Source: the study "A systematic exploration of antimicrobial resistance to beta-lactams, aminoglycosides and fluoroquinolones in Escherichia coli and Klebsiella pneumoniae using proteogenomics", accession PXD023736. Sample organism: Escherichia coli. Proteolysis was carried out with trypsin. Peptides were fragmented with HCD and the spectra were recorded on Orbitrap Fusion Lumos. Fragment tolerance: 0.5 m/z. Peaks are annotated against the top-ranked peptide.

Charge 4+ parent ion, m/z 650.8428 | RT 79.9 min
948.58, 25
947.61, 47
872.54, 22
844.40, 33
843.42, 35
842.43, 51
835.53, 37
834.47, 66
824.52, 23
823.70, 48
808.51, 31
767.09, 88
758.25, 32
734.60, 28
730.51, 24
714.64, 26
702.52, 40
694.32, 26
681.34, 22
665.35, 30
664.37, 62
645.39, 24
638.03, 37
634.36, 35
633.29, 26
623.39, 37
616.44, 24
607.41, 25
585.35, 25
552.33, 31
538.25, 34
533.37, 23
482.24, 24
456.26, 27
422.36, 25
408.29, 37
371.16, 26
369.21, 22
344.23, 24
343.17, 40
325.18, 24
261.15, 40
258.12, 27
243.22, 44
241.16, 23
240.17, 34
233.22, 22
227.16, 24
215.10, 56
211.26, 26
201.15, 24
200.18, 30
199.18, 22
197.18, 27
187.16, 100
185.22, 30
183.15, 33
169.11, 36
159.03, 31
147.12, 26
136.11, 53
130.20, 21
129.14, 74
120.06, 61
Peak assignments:
imm F 120.06
y1-H2O+ 129.14
y1+ 147.12
a2+ 187.16
b2-H2O+ 197.18
b2+ 215.10
y3-H2O+ 243.22
y3+ 261.15
b3-H2O+ 325.18
b3+ 343.17
y4+ 408.29
b4+ 456.26
b5+ 585.35
y6+ 607.41
y13++ 638.03
y7+ 664.37
y7+ isotope 665.35
y14++ 702.52
y15++ 767.09
y16++ 823.70
y9+ 834.47
y9+ isotope 835.53
b7+ 842.43
b7+ isotope 843.42
y10+ 947.61
y10+ isotope 948.58
Candidates:
#1 DVQLEQELLEEAQKLGLGAQFGGK	confident, 99%
Modifications: none | Mass error: -2.8 ppm | Intensity explained: 53% | Cleavages seen: 16 of 23 | Source protein: Fumarate hydratase class I, anaerobic (fumB, P14407) | Protein positions: 269-292 | Species: Escherichia coli | Order not shown by the fragments: D1-V2, Q6-E7, A12-K14, G16-L17, A19-Q20